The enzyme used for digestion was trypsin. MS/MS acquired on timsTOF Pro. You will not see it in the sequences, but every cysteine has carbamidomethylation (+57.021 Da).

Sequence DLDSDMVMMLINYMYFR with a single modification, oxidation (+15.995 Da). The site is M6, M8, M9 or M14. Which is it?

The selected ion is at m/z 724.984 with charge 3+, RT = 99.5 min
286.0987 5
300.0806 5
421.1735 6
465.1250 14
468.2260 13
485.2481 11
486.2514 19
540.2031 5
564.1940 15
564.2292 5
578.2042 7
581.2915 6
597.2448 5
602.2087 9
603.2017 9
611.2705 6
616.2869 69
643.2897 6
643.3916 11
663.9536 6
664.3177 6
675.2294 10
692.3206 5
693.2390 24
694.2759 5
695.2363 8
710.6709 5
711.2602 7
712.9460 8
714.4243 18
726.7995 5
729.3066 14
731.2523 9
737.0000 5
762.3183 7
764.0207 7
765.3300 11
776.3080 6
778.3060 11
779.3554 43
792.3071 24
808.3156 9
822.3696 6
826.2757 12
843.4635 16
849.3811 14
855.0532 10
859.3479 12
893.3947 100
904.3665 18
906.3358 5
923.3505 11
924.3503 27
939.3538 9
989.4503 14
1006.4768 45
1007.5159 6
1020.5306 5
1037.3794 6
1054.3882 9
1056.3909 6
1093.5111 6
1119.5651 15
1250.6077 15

Fits M6, not M8: b6 at 693.2390 and b7 at 792.3071. The ion evidence from b6 at 693.2390, b7 at 792.3071 and y9 at 1250.6077 matches a modified M6 and not a modification on M9. With the modification on M6 there is a fit to y4 at 616.2869, y6 at 893.3947 and y7 at 1006.4768; with it on M14 there is not. M6 is the site: DLDSDM[+15.9949]VMMLINYMYFR.

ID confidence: very strong
Peak labels: 465.1250: int. DSDM[+15.9949], 468.2260: y3-NH3, 485.2481: y3, 616.2869: y4, 675.2294: b6-H2O, 693.2390: b6, 762.3183: y5-NH3, 779.3554: y5, 792.3071: b7, 859.3479: b8-CH4SO, 893.3947: y6, 923.3505: b8, 989.4503: y7-NH3, 1006.4768: y7, 1054.3882: b9, 1119.5651: y8, 1250.6077: y9